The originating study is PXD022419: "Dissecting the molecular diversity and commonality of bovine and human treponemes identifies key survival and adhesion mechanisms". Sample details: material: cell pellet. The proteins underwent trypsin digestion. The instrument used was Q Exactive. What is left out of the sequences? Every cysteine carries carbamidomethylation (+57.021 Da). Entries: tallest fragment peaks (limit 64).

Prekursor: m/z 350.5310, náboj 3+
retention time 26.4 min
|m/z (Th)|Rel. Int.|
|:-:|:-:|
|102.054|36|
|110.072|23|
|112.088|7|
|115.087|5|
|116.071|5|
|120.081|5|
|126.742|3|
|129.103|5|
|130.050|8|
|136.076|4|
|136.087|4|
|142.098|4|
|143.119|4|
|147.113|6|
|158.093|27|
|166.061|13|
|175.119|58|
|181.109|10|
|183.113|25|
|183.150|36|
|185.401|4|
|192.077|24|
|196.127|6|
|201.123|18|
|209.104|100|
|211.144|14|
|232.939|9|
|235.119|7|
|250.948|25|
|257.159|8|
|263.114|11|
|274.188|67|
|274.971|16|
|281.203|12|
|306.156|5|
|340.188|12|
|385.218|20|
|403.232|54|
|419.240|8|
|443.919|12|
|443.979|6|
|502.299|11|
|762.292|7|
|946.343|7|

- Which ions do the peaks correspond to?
  102.054 immonium E, 110.072 immonium H, 112.088 immonium R-NH3, 158.093 y1-NH3, 175.119 y1, 181.109 a2, 183.150 internal-PI-CO, 209.104 b2, 211.144 internal-PI, 235.119 internal-HP, 257.159 y2-NH3, 274.188 y2, 306.156 b3, 340.188 internal-PIE, 385.218 y3-H2O, 403.232 y3, 419.240 b4, 502.299 y4

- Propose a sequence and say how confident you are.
  AHPIEVEVR
Conf.: 99%

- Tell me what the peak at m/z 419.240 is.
  You are looking at b4 at m/z 419.240, which corresponds to the first 4 residues (AHPI), charge 1+.